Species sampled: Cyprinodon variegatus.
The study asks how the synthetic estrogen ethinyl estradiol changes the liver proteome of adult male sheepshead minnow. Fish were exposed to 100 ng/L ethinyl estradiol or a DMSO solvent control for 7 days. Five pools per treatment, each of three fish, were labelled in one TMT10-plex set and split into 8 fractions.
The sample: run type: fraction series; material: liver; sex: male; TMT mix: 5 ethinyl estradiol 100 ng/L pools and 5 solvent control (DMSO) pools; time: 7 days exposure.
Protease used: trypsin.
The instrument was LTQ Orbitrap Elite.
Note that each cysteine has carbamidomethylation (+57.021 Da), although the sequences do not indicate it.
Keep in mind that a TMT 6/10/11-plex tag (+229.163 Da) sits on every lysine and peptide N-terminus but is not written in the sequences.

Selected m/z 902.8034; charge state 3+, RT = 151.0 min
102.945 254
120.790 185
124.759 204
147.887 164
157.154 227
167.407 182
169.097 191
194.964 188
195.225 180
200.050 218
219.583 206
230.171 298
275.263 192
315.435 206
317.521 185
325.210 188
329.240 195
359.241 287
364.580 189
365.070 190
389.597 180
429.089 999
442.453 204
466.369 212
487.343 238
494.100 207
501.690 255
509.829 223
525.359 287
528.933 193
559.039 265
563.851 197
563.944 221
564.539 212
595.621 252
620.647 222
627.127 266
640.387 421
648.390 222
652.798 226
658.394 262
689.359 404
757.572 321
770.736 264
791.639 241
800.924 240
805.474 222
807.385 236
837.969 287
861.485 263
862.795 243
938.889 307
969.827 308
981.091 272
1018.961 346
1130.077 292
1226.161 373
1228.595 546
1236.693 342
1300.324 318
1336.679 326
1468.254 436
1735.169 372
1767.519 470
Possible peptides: {"VPVDSNQEVPALPMPVDSGADLAR": "high"}
Chemical formula: C114[13C]4H193N30[15N]O39S | Precursor error: -0.5 ppm | Matched intensity: 14% | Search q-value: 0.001 | Order not fixed by the main ion series: P2-V3, S5-L12, P13-D17, S18-D21, L22-R24
Assigned peaks: intact tag 230.171; b1 329.240; y3 359.241; b3 525.359; b4 640.387; y7 689.359; y12 1228.595